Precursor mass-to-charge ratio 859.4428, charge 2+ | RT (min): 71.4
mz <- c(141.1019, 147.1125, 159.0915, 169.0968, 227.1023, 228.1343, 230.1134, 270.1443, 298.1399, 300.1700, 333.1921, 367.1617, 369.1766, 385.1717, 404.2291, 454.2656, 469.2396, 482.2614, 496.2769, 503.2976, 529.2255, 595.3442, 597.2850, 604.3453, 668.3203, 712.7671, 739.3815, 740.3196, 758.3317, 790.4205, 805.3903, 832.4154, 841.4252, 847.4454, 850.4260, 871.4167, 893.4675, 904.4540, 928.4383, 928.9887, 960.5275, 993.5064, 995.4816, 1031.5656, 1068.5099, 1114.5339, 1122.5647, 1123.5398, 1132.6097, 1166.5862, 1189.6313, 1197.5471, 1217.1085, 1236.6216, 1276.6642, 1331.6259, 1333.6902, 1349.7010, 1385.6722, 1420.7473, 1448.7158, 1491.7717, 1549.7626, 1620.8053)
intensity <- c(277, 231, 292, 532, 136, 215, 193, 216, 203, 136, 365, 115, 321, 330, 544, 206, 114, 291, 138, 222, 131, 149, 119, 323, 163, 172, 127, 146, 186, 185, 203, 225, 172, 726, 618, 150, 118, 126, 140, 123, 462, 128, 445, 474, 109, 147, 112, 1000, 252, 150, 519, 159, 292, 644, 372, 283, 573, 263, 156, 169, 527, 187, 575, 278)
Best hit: PEAALIQYLTNEEAR (confidence 99%)
PTMs: none
Error: +1.6 ppm
Share of listed intensity explained: 30%
Cleavages seen: 8 of 14
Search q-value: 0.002
Protein match: RNA-binding protein 27 (RBM27, Q9P2N5)
Residues: 638-652
Taxon: Homo sapiens
Precursor neutral mass: 1716.871 Da
Cleavage: one end was not made by the enzyme
Fragment matches: 227.1023 [b2+] | 270.1443 [a3+] | 298.1399 [b3+] | 369.1766 [b4+] | 454.2656 [a5+] | 482.2614 [b5+] | 595.3442 [b6+] | 832.4154 [y7+] | 850.4260 [p-H2O++] | 995.4816 [y8+] | 1123.5398 [y9+] | 1236.6216 [y10+] | 1349.7010 [y11+] | 1420.7473 [y12+] | 1491.7717 [y13+] | 1620.8053 [y14+]

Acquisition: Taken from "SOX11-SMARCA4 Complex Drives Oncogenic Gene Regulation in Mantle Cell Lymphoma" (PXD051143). Origin (species): Homo sapiens. Digestion protease: trypsin. Measured on Orbitrap Fusion Lumos (HCD).